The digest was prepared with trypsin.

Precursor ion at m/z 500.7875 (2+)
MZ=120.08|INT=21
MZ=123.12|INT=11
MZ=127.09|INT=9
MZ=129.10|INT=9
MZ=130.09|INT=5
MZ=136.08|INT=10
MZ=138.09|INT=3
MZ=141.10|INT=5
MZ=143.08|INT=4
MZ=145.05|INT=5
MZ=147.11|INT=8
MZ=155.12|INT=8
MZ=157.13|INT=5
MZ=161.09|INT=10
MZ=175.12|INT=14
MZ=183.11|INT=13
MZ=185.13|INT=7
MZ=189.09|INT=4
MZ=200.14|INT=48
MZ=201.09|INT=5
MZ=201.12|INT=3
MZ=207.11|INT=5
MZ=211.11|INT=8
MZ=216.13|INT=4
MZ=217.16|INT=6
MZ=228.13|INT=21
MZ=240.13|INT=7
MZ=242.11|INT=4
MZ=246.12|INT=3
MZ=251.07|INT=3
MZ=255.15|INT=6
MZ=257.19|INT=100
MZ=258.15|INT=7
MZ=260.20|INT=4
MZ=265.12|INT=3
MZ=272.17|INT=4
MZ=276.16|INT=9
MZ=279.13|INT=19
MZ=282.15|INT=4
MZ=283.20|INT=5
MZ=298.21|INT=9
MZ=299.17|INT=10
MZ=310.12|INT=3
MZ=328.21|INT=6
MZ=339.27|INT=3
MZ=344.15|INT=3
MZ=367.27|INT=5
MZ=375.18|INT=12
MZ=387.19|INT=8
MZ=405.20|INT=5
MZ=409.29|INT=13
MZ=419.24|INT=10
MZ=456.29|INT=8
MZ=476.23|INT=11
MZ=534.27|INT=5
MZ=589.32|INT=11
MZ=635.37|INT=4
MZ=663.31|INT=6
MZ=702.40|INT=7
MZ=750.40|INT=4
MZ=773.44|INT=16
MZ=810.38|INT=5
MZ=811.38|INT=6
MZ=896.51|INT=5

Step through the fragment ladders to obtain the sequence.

The precursor at m/z 500.7875, charge 2+, has a neutral mass of 999.560 Da.

Start at 19.018 (water plus a proton) and follow the y series from the C-terminus:
y1 147.11: +128.09 = K
y2 276.16: +129.05 = E
y3 405.20: +129.04 = E
y4 476.23: +71.03 = A
y5 589.32: +113.09 = L/I
y6 702.40: +113.08 = L/I
y7 773.44: +71.04 = A
Last y ion to whole peptide (MH+): 227.13 = maybe A + R, or L/I + N, or Q + V; order not shown

b ions: N-terminus first, starting mass one proton (1.007):
b2 228.13: +227.12 = maybe A + R, or L/I + N, or Q + V; order not shown
b3 299.17: +71.04 = A

Together the steps give <gap 227.12>ALLAEEK, with each open stretch written as its mass. Leu and Ile weigh the same, so both are written L.

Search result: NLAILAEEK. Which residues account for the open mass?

NL weighs 227.127, for the gap of 227.12.
Its calculated mass is 999.560 Da, and the precursor gives 999.560.

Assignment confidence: 99%
Marked peaks: 200.14 (a2); 228.13 (b2); 773.44 (y7); 589.32 (y5); 476.23 (y4); 299.17 (b3); 298.21 (LAI internal); 129.10 (y1-H2O); 276.16 (y2); 147.11 (y1); 211.11 (b2-NH3); 387.19 (y3-H2O); 258.15 (y2-H2O); 702.40 (y6); 130.09 (y1-NH3); 405.20 (y3); 282.15 (b3-NH3)
Likely co-fragmented peptide: TSFEDFPR (2+, m/z 499.73): 175.12 (y1); 189.09 (b2); 272.17 (y2); 419.24 (y3); 534.27 (y4); 663.31 (y5); 810.38 (y6)